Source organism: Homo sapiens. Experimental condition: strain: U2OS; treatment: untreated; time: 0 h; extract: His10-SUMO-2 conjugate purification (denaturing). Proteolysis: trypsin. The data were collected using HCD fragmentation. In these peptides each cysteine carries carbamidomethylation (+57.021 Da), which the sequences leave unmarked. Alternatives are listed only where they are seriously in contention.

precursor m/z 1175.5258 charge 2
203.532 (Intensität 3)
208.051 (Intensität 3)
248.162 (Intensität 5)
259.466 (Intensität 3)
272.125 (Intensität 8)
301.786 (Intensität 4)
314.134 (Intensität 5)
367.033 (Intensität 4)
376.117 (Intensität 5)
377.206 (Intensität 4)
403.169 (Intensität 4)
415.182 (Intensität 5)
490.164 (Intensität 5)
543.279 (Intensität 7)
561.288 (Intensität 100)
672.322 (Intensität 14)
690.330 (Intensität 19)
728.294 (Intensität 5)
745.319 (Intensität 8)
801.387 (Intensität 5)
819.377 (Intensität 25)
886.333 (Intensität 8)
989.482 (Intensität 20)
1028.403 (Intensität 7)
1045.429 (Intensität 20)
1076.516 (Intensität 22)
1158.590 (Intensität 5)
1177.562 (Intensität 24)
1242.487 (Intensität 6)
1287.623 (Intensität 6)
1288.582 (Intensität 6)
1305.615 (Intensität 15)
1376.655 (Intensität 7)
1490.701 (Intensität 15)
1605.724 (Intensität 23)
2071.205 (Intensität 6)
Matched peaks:
mz,ion
248.162,y2
377.206,y3
561.288,y5
690.330,y6
819.377,y7
989.482,y9
1076.516,y10
1177.562,y11
1305.615,y12
1376.655,y13
1490.701,y14
1605.724,y15
272.125,b2
403.169,b3
745.319,b6
1045.429,b9
543.279,y5-H2O
672.322,y6-H2O
1287.623,y12-H2O
1288.582,y12-NH3
728.294,b6-NH3
1028.403,b9-NH3
314.134,internal EPS
376.117,internal EMD
415.182,internal PSET
490.164,internal EMDN
Suggested sequence: [Carbamyl]-VEMDNLDNAQTSGIEEPSETK
Match probability: 99%
Calculated monoisotopic mass: 2349.0278 Da; Error: +3.9 ppm; Organism: Homo sapiens; Measured neutral mass: 2349.037 Da; Order not shown by the fragments: V1-E2, D4-L6, G13-I14, P17-S18, T20-K21